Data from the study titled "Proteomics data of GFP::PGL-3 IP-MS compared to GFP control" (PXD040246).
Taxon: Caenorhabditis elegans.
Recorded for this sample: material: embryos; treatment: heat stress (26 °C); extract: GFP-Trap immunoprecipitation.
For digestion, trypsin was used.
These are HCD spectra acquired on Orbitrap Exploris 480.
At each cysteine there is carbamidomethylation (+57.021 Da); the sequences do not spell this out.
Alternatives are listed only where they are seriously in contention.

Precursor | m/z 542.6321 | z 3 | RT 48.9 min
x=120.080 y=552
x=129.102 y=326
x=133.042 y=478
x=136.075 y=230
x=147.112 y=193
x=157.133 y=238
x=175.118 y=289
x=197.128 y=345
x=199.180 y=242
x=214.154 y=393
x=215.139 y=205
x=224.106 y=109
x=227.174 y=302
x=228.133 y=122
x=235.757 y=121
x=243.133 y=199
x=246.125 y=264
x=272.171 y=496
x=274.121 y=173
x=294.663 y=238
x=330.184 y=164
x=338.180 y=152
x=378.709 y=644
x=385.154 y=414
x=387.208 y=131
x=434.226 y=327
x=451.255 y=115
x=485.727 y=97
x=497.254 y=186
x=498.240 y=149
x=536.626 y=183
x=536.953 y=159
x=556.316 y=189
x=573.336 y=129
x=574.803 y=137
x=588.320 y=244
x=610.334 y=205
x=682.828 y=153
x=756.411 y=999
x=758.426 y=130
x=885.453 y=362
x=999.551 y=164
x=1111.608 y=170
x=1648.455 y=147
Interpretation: QLCLLLEPAHIYR (0.99)
Mods: only the fixed ones; Elemental formula: C74H120N20O19S; Theoretical neutral mass: 1624.8759 Da; Backbone bonds with an ion: 7 of 12; Protein's organism: Caenorhabditis elegans; Order taken from the database: Q1-L4, H10-I11
Assignments: 133.04 [imm. C(cam)] | 136.08 [imm. Y] | 175.12 [y1] | 199.18 [internal LL-CO] | 214.15 [a2] | 215.14 [internal LE-CO] | 227.17 [internal LL] | 243.13 [internal LE] | 246.13 [internal LC-CO] | 274.12 [internal LC] | 294.66 [y4++] | 330.18 [y5++] | 338.18 [y2] | 378.71 [y6++] | 385.15 [b3-NH3] | 434.23 [y7-H2O++] | 497.25 [b4-H2O] | 498.24 [b4-NH3] | 536.63 [prec-H2O+++] | 536.95 [prec-NH3+++] | 556.32 [y9++] | 588.32 [y4] | 610.33 [b5-H2O] | 756.41 [y6] | 885.45 [y7] | 1111.61 [y9]